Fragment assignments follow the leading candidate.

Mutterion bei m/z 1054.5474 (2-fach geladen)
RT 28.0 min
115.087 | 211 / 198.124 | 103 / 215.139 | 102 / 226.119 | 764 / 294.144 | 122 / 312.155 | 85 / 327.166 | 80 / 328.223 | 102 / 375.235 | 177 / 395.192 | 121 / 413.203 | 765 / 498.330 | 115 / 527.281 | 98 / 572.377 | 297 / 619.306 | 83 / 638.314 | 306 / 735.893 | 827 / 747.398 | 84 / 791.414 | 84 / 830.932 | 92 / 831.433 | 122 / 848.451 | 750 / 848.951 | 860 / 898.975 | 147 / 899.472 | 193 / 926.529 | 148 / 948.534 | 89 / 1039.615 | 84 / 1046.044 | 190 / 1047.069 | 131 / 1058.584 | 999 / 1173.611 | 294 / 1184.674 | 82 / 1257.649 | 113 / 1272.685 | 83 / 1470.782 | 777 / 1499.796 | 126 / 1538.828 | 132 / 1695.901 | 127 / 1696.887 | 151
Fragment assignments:
375.235,y3+
619.306,y5+
747.398,y6+
848.451,y7+
1058.584,y9+
1173.611,y10+
1272.685,y11+
1470.782,y13+
735.893,y13++
1695.901,y15+
898.975,y16++
312.155,b3+
413.203,b4+
638.314,b6+
791.414,y14-NH3++
294.144,b3-H2O+
395.192,b4-H2O+
198.124,internal PQ-CO
215.139,internal LT
226.119,internal PQ
327.166,internal TPQ
899.472,y16++ 13C
Match: (pyro)-QTVTPQPTVDPLTKEDISR (prob. 0.99)
Modifications: cyclisation to pyroglutamate on the N-terminus | Formula: C91H150N24O33 | Backbone bonds with an ion: 10 of 18 | Source protein: OmpA/MotB domain protein (Amuc_0682, B2UPY4) | Species: Akkermansia muciniphila | Precursor neutral mass: 2107.080 Da | Stretches of unproven order: Q1-V3, P5-Q6, P7-T8, P11-L12, E15-D16, I17-R19

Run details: The sample comes from Akkermansia muciniphila ATCC BAA-835. Conditions of this sample: strain: MucT (ATCC BAA-835); material: cells; medium: basal medium; treatment: vehicle control; time: 12 h. Proteolytic enzyme: trypsin. For these measurements the instrument was Orbitrap Exploris 480 and fragmentation was done by HCD.